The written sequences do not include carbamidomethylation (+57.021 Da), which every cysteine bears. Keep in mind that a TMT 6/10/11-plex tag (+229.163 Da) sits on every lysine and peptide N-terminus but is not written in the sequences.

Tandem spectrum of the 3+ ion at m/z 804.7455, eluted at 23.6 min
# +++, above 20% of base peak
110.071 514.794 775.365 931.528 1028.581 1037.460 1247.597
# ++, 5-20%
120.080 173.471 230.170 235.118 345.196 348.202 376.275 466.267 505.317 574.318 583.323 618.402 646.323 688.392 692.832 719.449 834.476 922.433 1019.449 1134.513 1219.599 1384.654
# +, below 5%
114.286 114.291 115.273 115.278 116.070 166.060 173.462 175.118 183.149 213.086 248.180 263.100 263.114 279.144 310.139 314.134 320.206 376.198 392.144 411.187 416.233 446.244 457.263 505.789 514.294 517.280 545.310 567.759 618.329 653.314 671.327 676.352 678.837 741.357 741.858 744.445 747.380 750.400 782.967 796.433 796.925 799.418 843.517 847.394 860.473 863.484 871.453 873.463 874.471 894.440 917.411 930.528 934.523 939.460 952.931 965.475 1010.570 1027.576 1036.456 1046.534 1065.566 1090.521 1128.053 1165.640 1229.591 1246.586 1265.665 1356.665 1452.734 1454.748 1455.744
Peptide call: DATEEFDPIHPPDTLEK, firm, 99%
Formula: C102[13C]8H168N22[15N]2O36
Monoisotopic mass: 2411.2262 Da
Precursor error: -4.8 ppm
Explained intensity: 85%
Bonds covered: 16 of 16
Organism: Chaetomium thermophilum
Order not shown by the fragments: none
Annotation: 376.275 (y1) | 505.317 (y2) | 618.402 (y3) | 719.449 (y4) | 834.476 (y5) | 931.528 (y6) | 466.267 (y6++) | 1028.581 (y7) | 514.794 (y7++) | 1165.640 (y8) | 583.323 (y8++) | 688.392 (y10++) | 345.196 (b1) | 416.233 (b2) | 517.280 (b3) | 646.323 (b4) | 775.365 (b5) | 922.433 (b6) | 1037.460 (b7) | 1134.513 (b8) | 1247.597 (b9) | 1384.654 (b10) | 692.832 (b10++) | 741.357 (b11++) | 847.394 (b13++) | 457.263 (y6-H2O++) | 1010.570 (y7-H2O) | 505.789 (y7-H2O++) | 574.318 (y8-H2O++) | 1019.449 (b7-H2O) | 1229.591 (b9-H2O) | 618.329 (a4) | 894.440 (a6) | 1219.599 (a9) | 1356.665 (a10) | 213.086 (int. DP) | 235.118 (int. HP) | 263.100 (int. FD) | 310.139 (int. PPD) | 314.134 (int. PDT) | 348.202 (int. PIH) | 392.144 (int. EFD) | 411.187 (int. PPDT) | 653.314 (int. PPDTLE) | 110.071 (imm(H)) | 120.080 (imm(F)) | 230.170 (cleaved tag) | 741.858 (b11++ 13C)

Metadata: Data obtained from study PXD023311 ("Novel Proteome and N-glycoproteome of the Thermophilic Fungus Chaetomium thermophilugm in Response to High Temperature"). Biological source: Thermochaetoides thermophila. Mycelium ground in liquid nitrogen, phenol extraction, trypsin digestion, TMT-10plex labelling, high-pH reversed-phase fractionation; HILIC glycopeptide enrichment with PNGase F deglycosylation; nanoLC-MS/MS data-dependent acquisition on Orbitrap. Experimental condition: strain: CGMCC 3.17990; material: mycelium; medium: CCM medium; time: 3 days growth; temperature: 30, 50 and 55 °C mixed in one TMT set; fraction: 1. The peptides result from digestion with trypsin. Instrument and fragmentation method: Q Exactive Plus, HCD.